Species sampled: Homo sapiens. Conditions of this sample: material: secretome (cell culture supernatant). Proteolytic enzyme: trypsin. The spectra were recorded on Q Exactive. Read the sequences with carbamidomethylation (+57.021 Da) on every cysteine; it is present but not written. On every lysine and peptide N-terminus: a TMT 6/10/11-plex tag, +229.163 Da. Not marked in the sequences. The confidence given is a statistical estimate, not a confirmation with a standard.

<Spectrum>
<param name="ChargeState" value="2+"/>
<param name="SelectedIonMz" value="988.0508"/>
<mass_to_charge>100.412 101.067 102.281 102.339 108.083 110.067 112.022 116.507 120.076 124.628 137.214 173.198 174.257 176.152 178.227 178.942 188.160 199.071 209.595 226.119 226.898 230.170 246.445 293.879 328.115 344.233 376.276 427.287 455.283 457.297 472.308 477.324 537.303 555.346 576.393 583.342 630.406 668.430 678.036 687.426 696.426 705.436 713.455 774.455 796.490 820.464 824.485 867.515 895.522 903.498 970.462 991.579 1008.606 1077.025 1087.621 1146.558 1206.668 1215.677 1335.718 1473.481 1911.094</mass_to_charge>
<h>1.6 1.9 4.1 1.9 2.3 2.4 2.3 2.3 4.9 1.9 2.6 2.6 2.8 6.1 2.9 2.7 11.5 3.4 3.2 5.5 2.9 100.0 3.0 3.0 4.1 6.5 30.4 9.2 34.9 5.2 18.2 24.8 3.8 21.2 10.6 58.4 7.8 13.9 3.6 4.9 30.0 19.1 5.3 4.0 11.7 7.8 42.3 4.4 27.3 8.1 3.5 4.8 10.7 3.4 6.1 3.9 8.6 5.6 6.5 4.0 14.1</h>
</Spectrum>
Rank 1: PQQIQALM[+15.9949]DEVTK
Probability: 99%
Chemical formula: C80[13C]8H149N19[15N]2O27S; Theoretical neutral mass: 1974.0862 Da; Explained intensity: 75%; Bonds covered: 11 of 12; Source protein: Methionine--tRNA ligase, cytoplasmic (MARS1, P56192); Location: 839-851; Measured neutral mass: 1974.087 Da; Order not fixed by the main ion series: P1-Q2
Peaks accounted for:
230.170: cleaved tag
376.276: y1
427.287: a2
455.283: b2
477.324: y2
555.346: a3
576.393: y3
583.342: b3
668.430: a4
687.426: y4-H2O
696.426: b4
705.436: y4
796.490: a5
820.464: y5
824.485: b5
895.522: b6
903.498: y6-CH4SO
991.579: b7-NH3
1008.606: b7
1087.621: y8-CH4SO
1206.668: b9-CH4SO
1215.677: y9-CH4SO
1335.718: b10-CH4SO